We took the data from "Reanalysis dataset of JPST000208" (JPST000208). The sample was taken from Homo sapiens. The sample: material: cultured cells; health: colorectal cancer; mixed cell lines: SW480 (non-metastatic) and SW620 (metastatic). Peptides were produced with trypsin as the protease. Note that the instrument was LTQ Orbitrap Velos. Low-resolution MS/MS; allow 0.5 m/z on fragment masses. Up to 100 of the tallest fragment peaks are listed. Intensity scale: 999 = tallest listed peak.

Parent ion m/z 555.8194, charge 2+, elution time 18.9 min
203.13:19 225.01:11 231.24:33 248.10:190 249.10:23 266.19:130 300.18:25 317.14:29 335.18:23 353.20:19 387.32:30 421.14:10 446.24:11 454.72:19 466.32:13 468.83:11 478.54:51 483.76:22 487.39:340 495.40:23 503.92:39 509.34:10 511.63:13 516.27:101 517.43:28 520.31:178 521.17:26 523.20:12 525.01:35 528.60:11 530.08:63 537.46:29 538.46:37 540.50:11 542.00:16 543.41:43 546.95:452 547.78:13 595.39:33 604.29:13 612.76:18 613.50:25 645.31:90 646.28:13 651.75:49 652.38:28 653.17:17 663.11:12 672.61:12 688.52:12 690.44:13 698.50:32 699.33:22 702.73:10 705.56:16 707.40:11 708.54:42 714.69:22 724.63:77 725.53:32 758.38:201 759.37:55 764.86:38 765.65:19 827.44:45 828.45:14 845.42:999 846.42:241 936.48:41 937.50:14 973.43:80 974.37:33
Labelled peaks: 387.32 y3 | 516.27 y4 | 645.31 y5 | 758.38 y6 | 845.42 y7 | 973.43 y8 | 487.39 y8(2+) | 266.19 b2 | 595.39 b5 | 936.48 b8 | 827.44 y7-H2O | 248.10 b2-H2O | 335.18 b3-H2O | 546.95 prec-H2O(2+) | 517.43 y4 iso1 | 646.28 y5 iso1 | 759.37 y6 iso1 | 846.42 y7 iso1 | 937.50 b8 iso1 | 974.37 y8 iso1
Potential peptides:
- HKSIEEIVR (confidence 99%)
Modified residues: none; Molecular formula: C48H83N15O15; Calculated mass: 1109.6193 Da; Mass error: +4.4 ppm; Explained intensity: 69%; Cleavages seen: 7 of 8; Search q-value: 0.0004; From protein: Flap endonuclease 1 (FEN1, P39748); Residues: 253-261; Species: Homo sapiens; Order taken from the database: I7-V8